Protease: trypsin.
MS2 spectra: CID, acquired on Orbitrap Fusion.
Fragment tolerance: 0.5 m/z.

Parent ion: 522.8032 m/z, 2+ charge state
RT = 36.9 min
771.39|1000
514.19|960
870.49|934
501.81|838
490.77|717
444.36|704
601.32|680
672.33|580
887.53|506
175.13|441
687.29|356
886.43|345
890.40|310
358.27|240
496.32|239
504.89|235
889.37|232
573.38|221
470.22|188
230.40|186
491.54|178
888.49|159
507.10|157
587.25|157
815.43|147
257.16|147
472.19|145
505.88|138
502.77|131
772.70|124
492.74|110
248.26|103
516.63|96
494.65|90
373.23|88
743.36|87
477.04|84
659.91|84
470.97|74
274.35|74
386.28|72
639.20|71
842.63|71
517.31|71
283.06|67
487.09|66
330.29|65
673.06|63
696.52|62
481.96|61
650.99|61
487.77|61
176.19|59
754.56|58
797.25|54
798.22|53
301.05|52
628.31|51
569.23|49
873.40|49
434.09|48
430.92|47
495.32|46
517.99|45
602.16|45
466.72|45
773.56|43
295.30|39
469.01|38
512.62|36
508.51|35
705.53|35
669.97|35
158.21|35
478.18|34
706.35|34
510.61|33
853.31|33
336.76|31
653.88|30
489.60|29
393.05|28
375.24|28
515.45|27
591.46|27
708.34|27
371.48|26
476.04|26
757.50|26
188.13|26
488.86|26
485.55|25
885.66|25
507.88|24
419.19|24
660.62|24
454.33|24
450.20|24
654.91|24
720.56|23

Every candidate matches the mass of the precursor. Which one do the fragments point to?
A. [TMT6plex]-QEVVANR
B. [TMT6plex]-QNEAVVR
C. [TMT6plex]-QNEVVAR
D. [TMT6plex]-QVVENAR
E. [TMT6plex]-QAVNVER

B, which is [TMT6plex]-QNEAVVR.

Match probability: 99%
Assignments:
* 175.13 = y1
* 373.23 = y3
* 444.36 = y4
* 687.29 = y6
* 358.27 = b1
* 472.19 = b2
* 601.32 = b3
* 672.33 = b4
* 771.39 = b5
* 870.49 = b6
* 257.16 = y2-NH3
* 454.33 = b2-H2O
* 330.29 = a1
* 573.38 = y5 or a3
* 514.19 = parent-H2O(2+)
* 602.16 = b3 isotope